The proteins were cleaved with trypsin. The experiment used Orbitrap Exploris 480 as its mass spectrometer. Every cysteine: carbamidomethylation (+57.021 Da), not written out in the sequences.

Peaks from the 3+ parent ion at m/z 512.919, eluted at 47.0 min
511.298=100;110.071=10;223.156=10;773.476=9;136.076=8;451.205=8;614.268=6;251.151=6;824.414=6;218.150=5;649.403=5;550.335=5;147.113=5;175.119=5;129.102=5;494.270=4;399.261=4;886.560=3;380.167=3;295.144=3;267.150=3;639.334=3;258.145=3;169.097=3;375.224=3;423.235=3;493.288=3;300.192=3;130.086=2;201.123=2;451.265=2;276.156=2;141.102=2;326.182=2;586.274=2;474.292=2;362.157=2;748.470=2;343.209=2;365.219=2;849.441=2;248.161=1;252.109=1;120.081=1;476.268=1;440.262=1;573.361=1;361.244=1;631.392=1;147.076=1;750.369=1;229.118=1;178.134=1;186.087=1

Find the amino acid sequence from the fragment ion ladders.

Neutral precursor mass: 1535.735 Da, from m/z 512.919 at charge 3+.

y series read C-terminus first; origin at water plus a proton (19.018):
y1 147.113: +128.095 = K
y2 248.161: +101.048 = T
y3 361.244: +113.083 = L/I
y4 476.268: +115.024 = D
y5 639.334: +163.066 = Y
y7 824.414: +185.080 = tentatively A + N, or G + Q, order unknown
Mass difference, last y ion to MH+: 712.33 = unidentified residues

Starting from a proton (1.007), the b series reads from the N-terminus:
b2 252.109: +251.102 = tentatively H + N, order unknown
b3 380.167: +128.058 = Q
b4 451.205: +71.038 = A
b5 614.268: +163.063 = Y

Given the precursor mass, the b ion at 614.268 and the y ion at 824.414 break bonds that are 99.07 apart: V

So far the sequence reads {251.102}QAYV{185.080}YDLTK, with masses in place of the unread parts. Leu and Ile weigh the same, so both are written L.

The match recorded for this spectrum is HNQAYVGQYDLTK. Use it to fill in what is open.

251.102 Da is HN, whose residues add up to 251.102.
185.080 Da is GQ, whose residues add up to 185.080.
Peptide mass: 1535.737 Da (calculated).

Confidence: secure, 99%
Ion assignments:
* 110.071 = Imm-H
* 129.102 = y1-H2O
* 130.086 = y1-NH3
* 136.076 = Imm-Y
* 147.113 = y1
* 248.161 = y2
* 252.109 = b2
* 361.244 = y3
* 362.157 = b3-H2O
* 380.167 = b3
* 451.205 = b4
* 476.268 = y4
* 586.274 = a5
* 614.268 = b5
* 639.334 = y5
* 750.369 = y6-NH3
* 824.414 = y7